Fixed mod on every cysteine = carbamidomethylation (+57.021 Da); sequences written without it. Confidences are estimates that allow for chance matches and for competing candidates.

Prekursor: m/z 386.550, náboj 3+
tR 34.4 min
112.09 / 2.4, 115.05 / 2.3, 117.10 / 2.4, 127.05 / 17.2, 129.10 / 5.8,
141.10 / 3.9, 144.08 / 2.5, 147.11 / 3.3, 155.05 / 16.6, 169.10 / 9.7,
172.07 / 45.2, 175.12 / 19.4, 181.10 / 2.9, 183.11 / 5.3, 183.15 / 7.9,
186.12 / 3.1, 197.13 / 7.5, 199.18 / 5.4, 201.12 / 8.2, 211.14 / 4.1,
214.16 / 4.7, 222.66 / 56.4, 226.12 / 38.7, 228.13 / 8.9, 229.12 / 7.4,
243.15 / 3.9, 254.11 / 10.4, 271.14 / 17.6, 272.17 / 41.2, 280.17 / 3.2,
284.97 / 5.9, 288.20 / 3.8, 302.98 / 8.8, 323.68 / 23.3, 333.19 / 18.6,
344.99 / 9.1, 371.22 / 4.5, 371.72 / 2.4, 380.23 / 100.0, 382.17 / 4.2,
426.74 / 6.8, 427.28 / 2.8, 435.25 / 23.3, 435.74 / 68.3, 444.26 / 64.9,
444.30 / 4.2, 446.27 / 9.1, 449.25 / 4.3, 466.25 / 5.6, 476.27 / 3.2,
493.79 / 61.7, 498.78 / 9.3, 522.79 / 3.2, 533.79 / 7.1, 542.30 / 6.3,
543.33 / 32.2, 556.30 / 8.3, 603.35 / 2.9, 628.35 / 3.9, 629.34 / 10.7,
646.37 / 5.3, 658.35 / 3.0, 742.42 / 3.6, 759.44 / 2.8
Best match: GNVQISDLRR
Conf.: 0.99
Explained intensity: 66%
Protein match: Tubulin epsilon chain (TUBE1, Q9UJT0)
Position in protein: 352-361
Taxon: Homo sapiens
Stretches of unproven order: G1-N2, L8-R9
Peak identities: imm R-NH3 112.09, a2+ 144.08, b2-NH3+ 155.05, b2+ 172.07, y1+ 175.12, internal IS-H2O 183.11, internal IS 201.12, y3++ 222.66, internal VQ 228.13, internal DL 229.12, a3+ 243.15, b3-NH3+ 254.11, b3+ 271.14, y4++ 280.17, y5++ 323.68, y6-H2O++ 371.22, y6++ 380.23, b4-NH3+ 382.17, y3-NH3+ 427.28, y7-H2O++ 435.25, y7-NH3++ 435.74, y7++ 444.26, y3+ 444.30, y8++ 493.79, y4-NH3+ 542.30, y5-H2O+ 628.35, y5-NH3+ 629.34, y5+ 646.37, y6-NH3+ 742.42, y6+ 759.44

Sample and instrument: Sample from Homo sapiens. Cleavage enzyme: trypsin. Frag. method: HCD.